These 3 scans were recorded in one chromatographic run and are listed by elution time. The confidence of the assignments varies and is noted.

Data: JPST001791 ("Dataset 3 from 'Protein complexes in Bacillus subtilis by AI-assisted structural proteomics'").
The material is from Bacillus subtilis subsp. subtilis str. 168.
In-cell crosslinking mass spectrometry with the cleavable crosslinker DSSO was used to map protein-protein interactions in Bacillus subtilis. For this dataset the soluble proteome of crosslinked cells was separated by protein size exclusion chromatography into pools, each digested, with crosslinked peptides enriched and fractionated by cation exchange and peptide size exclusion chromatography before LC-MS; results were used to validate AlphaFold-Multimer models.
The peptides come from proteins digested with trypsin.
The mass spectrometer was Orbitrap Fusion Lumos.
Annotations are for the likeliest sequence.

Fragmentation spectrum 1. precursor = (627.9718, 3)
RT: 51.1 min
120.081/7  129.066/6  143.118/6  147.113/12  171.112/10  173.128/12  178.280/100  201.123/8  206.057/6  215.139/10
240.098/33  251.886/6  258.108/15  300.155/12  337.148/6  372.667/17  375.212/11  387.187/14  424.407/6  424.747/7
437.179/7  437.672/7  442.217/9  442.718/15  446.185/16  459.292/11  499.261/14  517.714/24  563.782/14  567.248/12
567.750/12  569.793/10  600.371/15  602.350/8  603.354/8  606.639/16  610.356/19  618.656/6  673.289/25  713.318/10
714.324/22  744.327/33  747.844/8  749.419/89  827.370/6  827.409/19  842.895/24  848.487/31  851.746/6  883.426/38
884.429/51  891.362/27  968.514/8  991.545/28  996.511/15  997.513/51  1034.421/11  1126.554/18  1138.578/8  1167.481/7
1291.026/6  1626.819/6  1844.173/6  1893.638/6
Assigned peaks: none made
Peptide call: unidentified

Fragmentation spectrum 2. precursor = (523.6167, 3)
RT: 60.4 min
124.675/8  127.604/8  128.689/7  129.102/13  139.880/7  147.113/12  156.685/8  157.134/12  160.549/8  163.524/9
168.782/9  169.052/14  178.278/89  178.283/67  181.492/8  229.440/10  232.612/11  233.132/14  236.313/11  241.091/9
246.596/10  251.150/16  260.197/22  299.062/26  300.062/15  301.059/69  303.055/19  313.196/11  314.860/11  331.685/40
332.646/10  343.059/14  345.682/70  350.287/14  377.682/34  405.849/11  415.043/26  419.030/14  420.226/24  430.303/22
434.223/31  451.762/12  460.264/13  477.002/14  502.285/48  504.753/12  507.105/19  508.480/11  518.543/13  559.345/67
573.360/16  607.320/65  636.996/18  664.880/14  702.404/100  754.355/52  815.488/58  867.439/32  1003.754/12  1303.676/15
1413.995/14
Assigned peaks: none made
Peptide call: unassigned

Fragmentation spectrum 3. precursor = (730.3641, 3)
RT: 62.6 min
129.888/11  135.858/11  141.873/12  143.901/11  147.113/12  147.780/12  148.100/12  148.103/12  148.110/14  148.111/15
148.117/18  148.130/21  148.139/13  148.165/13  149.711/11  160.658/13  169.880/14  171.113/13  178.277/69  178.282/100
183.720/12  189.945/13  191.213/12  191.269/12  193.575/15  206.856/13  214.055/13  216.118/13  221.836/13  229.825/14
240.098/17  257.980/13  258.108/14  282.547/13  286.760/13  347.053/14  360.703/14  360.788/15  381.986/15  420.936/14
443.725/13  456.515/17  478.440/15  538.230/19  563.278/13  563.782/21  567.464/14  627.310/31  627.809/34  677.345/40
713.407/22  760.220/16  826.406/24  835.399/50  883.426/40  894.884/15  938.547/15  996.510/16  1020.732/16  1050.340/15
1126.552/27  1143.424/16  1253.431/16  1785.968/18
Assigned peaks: none made
Peptide call: unknown